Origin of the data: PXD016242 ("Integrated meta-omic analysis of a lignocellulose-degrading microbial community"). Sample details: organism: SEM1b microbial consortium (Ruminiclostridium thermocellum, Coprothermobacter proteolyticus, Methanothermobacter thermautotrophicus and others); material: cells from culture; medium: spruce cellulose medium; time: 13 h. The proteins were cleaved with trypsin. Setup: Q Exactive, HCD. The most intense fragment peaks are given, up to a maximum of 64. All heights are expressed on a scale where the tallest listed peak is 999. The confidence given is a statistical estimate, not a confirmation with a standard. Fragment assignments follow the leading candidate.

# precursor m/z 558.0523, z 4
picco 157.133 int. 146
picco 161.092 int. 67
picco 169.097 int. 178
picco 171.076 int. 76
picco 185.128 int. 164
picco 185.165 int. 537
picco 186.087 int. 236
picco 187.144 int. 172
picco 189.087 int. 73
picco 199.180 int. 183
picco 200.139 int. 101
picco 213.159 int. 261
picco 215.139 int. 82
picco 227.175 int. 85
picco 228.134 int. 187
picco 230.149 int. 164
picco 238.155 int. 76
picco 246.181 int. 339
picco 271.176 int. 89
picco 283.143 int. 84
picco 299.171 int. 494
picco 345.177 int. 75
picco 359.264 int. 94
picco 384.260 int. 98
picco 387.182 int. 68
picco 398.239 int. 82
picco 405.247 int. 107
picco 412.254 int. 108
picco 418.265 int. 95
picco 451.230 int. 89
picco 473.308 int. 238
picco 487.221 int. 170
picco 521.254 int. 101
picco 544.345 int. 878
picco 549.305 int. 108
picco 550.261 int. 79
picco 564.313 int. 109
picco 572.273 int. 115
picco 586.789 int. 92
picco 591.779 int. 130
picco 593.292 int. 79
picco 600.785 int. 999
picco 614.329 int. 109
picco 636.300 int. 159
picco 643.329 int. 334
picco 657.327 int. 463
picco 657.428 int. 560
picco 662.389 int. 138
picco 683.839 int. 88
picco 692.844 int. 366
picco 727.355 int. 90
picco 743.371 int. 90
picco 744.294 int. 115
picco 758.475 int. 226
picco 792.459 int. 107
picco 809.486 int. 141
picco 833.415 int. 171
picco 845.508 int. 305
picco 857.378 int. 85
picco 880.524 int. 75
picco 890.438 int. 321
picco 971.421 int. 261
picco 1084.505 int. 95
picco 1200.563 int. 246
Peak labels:
246.181	y2
359.264	y3
473.308	y4
544.345	y5
657.428	y6
758.475	y7
845.508	y8
230.149	b2
345.177	b3
636.300	b6
387.182	b7^2+
487.221	b9^2+
572.273	b11^2+
1200.563	b12
600.785	b12^2+
657.327	b13^2+
692.844	b14^2+
591.779	b12-H2O^2+
683.839	b14-H2O^2+
727.355	b15-H2O^2+
157.133	internal-LA-CO
161.092	internal-ST-CO
171.076	internal-ST-H2O
185.128	internal-LA
185.165	internal-IV-CO
186.087	internal-AN
187.144	internal-TL-CO
189.087	internal-ST
200.139	internal-NI-CO
213.159	internal-IV
215.139	internal-TL
228.134	internal-NI
299.171	internal-LAN
398.239	internal-ANIV
412.254	internal-LANI
451.230	internal-HAQ[+0.9840]L
Rank 1: TKDSFGHAQ[+0.9840]LGGLASTLANIVK
P(correct): 0.95
Close rivals: none
Formula: C98H161N27O32
Monoisotopic mass: 2228.1801 Da
Mass error: -0.0 ppm
Intensity explained: 71%
Bonds covered: 15 of 21
Taxon: Acetivibrio thermocellus
Order not fixed by the main ion series: T1-K2, S4-G6, A8-Q9, L10-G11, V21-K22